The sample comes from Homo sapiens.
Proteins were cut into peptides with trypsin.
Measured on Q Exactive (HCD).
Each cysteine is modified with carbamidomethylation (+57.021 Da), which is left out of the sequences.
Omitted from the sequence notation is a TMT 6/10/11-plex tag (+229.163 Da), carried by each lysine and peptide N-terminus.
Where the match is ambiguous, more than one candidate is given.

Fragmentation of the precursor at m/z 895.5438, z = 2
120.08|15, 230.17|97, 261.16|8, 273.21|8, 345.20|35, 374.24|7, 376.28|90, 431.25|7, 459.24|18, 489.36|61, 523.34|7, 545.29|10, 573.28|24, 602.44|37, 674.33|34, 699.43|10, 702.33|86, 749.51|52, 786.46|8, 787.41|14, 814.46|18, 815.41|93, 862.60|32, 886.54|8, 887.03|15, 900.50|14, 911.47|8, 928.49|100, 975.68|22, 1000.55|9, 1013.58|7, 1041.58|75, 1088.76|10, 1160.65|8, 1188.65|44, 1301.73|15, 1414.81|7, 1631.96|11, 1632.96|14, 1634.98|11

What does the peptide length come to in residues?
It has 11 residues.

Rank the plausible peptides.
DNNELLLFILK
Assignment confidence: very strong

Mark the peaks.
y1 376.28
y2 489.36
y3 602.44
y4 749.51
y5 862.60
y6 975.68
y7 1088.76
b1 345.20
b2 459.24
b3 573.28
b4 702.33
b5 815.41
b6 928.49
b7 1041.58
b8 1188.65
b9 1301.73
b10 1414.81
b6-NH3 911.47
a2 431.25
a3 545.29
a4 674.33
a5 787.41
a6 900.50
a7 1013.58
a8 1160.65
parent-H2O²⁺ 886.54
parent-NH3²⁺ 887.03
LF internal 261.16
LLF internal 374.24
immonium F 120.08
whole tag 230.17

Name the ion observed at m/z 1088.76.
The peak at m/z 1088.76 is the ion y7, which here means the last 7 residues (LLLFILK), charge 1+.

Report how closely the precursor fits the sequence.
The m/z calculates to 895.5450, so the error is -1.4 ppm.

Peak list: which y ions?
y1, y2, y3, y4, y5, y6 and y7.